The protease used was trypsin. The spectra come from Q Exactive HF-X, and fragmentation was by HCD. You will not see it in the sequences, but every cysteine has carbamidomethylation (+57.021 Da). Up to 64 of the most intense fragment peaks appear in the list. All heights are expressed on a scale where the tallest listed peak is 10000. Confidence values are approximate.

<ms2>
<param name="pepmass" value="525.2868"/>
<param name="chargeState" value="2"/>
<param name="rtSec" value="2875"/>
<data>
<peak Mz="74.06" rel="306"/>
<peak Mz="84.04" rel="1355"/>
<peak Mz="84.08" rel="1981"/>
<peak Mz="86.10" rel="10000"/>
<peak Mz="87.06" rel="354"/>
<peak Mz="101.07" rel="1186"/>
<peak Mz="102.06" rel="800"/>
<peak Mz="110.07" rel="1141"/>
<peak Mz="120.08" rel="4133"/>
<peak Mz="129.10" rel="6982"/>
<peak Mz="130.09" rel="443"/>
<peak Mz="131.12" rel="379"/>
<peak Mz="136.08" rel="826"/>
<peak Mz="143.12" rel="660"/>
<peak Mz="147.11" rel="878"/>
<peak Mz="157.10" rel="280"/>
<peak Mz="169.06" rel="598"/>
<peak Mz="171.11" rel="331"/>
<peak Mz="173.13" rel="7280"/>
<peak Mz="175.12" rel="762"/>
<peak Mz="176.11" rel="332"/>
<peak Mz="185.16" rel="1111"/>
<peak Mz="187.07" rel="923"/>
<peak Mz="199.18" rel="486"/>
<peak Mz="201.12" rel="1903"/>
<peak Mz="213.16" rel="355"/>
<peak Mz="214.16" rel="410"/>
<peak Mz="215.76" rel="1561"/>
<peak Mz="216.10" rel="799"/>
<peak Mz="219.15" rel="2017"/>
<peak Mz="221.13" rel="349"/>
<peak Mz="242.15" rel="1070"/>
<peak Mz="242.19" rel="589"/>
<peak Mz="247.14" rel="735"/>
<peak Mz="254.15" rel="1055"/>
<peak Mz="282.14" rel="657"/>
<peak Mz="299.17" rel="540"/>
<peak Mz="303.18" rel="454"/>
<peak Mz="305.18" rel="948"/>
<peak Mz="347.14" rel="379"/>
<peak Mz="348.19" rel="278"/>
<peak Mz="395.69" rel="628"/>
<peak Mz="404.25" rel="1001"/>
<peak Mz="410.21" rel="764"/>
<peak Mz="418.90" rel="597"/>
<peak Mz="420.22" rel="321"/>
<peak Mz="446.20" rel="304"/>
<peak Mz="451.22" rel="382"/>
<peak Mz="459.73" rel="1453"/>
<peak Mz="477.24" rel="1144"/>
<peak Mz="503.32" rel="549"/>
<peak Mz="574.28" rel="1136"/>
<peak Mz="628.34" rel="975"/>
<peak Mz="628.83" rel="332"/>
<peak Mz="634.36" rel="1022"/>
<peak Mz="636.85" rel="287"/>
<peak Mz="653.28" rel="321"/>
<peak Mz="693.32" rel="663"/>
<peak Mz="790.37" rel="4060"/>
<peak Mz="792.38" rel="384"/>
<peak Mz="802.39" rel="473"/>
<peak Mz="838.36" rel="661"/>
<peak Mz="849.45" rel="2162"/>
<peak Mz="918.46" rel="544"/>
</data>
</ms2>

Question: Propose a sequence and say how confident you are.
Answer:
1) SLSQMVVGTK, secure, 99%

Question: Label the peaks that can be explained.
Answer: 86.10 -> imm L/I | 173.13 -> a2 | 129.10 -> y1-H2O | 849.45 -> y8 | 84.08 -> imm K-NH3 | 201.12 -> b2 | 84.04 -> imm Q-NH3 | 101.07 -> imm Q | 634.36 -> y6 | 404.25 -> y4 | 305.18 -> y3 | 147.11 -> y1 | 503.32 -> y5 | 130.09 -> y1-NH3 | 347.14 -> internal-SQM | 74.06 -> imm T | 446.20 -> internal-SQMV

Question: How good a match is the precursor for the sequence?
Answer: With a calculated m/z of 525.2866, the error comes to +0.3 ppm.

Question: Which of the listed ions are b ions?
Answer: b2.

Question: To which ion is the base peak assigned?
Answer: Peak at m/z 86.10, assigned imm L/I: the immonium ion of leucine or isoleucine.